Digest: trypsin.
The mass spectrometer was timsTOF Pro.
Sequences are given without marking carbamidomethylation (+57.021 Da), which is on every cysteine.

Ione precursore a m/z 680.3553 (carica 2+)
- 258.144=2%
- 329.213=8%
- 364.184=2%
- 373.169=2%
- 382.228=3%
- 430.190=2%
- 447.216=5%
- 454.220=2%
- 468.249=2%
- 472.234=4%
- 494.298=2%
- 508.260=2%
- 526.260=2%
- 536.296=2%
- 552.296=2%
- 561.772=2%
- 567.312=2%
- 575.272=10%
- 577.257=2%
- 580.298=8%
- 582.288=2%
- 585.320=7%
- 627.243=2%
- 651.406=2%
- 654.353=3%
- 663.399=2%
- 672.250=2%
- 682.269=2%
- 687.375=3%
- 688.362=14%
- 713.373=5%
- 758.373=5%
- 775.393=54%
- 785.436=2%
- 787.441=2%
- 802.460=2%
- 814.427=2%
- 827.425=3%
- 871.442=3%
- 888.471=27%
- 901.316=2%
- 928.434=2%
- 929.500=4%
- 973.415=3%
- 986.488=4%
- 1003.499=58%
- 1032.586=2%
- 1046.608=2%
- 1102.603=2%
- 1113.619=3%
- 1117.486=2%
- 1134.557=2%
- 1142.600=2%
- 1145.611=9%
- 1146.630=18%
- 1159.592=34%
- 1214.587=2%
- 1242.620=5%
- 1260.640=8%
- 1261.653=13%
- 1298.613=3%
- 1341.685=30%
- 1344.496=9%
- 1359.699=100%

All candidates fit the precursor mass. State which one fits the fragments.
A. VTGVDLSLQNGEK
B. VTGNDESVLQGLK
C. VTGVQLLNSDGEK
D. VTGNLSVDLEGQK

A
b and y ions matched in the spectrum: 13 for A, 5 for B, 5 for C and 4 for D.

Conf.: firm
Peak labels:
1359.699  prec
1003.499  y9
775.393  y7
1159.592  y11
888.471  y8
688.362  y6
1261.653  y12 isotope
575.272  y5
1260.640  y12
580.298  y11++
585.320  b6
1242.620  y12-H2O
447.216  y4
758.373  y7-NH3
986.488  y9-NH3
472.234  b5
871.442  y8-NH3
654.353  b7-H2O
430.190  y4-NH3
567.312  b6-H2O
258.144  b3
373.169  int. TGVD
454.220  b5-H2O
785.436  b8